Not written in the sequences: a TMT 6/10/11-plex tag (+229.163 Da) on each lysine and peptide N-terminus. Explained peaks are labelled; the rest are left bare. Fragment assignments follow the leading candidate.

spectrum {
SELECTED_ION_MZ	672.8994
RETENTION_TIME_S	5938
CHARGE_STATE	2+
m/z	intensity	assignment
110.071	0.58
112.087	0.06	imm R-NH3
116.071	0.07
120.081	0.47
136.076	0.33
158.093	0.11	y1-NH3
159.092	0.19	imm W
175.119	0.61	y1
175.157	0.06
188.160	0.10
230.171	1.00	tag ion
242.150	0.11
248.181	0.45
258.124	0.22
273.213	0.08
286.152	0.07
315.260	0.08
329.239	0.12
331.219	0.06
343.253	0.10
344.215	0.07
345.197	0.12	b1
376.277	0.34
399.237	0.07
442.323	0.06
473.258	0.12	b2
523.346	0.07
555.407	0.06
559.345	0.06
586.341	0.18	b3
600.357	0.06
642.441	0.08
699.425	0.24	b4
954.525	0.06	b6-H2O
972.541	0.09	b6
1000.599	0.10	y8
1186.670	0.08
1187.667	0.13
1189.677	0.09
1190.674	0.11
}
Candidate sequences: {"DQLIWSVVR": "99%"}
Modifications: only the fixed ones
Molecular formula: C59[13C]4H102N15[15N]O16
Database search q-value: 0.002
Observed mass: 1343.784 Da

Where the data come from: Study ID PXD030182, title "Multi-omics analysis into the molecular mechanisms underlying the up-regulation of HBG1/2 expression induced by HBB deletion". The sample is from Homo sapiens. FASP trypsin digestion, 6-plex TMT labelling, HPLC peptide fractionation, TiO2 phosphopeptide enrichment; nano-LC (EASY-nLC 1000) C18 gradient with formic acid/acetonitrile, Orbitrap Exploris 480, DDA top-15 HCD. Sample details: strain: HUDEP2; material: cells; mixed conditions: wild type and HBB knockout. Enzyme used for proteolysis: trypsin. These are HCD spectra.